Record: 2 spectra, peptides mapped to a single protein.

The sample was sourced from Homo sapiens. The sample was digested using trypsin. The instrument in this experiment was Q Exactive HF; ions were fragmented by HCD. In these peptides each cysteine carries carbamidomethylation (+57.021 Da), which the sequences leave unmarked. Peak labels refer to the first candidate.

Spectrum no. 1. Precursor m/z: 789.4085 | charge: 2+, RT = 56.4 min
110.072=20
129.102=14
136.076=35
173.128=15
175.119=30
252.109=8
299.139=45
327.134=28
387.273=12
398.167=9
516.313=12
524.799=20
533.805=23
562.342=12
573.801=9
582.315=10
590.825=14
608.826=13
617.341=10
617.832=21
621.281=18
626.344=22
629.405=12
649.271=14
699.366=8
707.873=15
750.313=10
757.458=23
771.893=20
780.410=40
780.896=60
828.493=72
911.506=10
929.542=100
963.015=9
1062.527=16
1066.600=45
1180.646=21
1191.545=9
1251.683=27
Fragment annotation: 110.072 (imm. H), 136.076 (imm. Y), 175.119 (y1), 252.109 (int(NH)), 299.139 (a2), 327.134 (b2), 387.273 (y3), 398.167 (b3), 516.313 (y4), 524.799 (y9-18^2), 533.805 (y9^2), 582.315 (y10-17^2), 590.825 (y10^2), 617.341 (y11-18^2), 617.832 (y11-17^2), 621.281 (a5), 626.344 (y11^2), 629.405 (y5), 649.271 (b5), 699.366 (y12-17^2), 707.873 (y12^2), 750.313 (b6), 757.458 (y6), 780.410 (parent-18^2), 780.896 (parent-17^2), 828.493 (y7), 929.542 (y8), 1066.600 (y9), 1180.646 (y10), 1191.545 (b10), 1251.683 (y11)
Top candidate: YYANHTAQIEIVR
ID confidence: 99%

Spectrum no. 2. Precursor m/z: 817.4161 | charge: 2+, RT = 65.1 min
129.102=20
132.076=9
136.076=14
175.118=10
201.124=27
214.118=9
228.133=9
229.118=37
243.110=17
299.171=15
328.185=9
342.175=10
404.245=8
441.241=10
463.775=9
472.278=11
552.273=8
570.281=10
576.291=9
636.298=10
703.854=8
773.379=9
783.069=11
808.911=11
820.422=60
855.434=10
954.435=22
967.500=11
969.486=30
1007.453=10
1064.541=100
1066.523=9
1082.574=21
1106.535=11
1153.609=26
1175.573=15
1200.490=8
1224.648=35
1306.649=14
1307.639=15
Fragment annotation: 129.102 (y1-18), 201.124 (a2), 214.118 (int(VN)), 229.118 (b2), 243.110 (int(NQ)), 328.185 (b3), 342.175 (int(VNQ)), 404.245 (y3), 552.273 (b5-18), 570.281 (b5), 576.291 (y5), 808.911 (parent-17^2), 820.422 (y7), 967.500 (y8), 1064.541 (y9), 1175.573 (y10-17), 1306.649 (y11)
Top candidate: EVVNQPFPFGDKEK
ID confidence: 99%

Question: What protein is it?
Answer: Inositol 1,4,5-trisphosphate-gated calcium channel ITPR2 (ITPR2, Q14571).